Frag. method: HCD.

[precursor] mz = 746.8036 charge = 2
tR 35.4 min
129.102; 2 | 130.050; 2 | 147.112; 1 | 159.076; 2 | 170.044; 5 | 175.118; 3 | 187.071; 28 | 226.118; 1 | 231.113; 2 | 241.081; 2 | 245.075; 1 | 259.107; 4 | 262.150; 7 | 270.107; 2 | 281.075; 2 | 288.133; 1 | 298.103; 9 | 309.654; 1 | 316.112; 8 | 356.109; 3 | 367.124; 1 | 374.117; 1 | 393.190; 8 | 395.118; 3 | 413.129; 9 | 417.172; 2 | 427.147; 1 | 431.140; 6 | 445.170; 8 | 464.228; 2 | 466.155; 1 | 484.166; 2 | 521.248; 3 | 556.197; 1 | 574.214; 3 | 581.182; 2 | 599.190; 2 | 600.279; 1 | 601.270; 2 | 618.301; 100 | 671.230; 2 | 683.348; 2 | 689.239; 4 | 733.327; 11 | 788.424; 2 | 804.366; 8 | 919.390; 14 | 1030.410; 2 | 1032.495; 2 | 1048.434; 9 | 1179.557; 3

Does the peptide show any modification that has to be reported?
Yes, it carries cyclisation to pyroglutamate on the N-terminus.

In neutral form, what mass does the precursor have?
1491.593 Da, i.e. (m/z − 1.00728) × 2.

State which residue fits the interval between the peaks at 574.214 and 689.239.
It works out to 115.025, which fits aspartate (D) (residue mass 115.027).

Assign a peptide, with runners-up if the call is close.
(pyro)-QFGEEDADPGAMSR (secure)

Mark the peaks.
| m/z | ion |
|---|---|
| 159.076 | internal GE-CO |
| 175.118 | y1 |
| 187.071 | internal GE |
| 226.118 | internal PGA |
| 231.113 | a2 |
| 245.075 | internal ED |
| 259.107 | b2 |
| 262.150 | y2 |
| 270.107 | internal DPG |
| 288.133 | a3 |
| 298.103 | internal GEE-H2O |
| 316.112 | internal GEE |
| 356.109 | internal EED-H2O |
| 374.117 | internal EED |
| 393.190 | y3 |
| 417.172 | a4 |
| 431.140 | internal GEED |
| 445.170 | b4 |
| 464.228 | y4 |
| 521.248 | y5 |
| 556.197 | b5-H2O |
| 574.214 | b5 |
| 601.270 | y6-NH3 |
| 618.301 | y6 |
| 671.230 | b6-H2O |
| 689.239 | b6 |
| 733.327 | y7 |
| 804.366 | y8 |
| 919.390 | y9 |
| 1048.434 | y10 |

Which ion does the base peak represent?
m/z 618.301: y6, the last 6 residues (PGAMSR), charge 1+.

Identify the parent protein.
Proteasome subunit alpha type-5 (PSMA5, P28066), residues 122 to 135.

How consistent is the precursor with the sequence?
From the calculated m/z, 746.8041, an error of -0.7 ppm follows.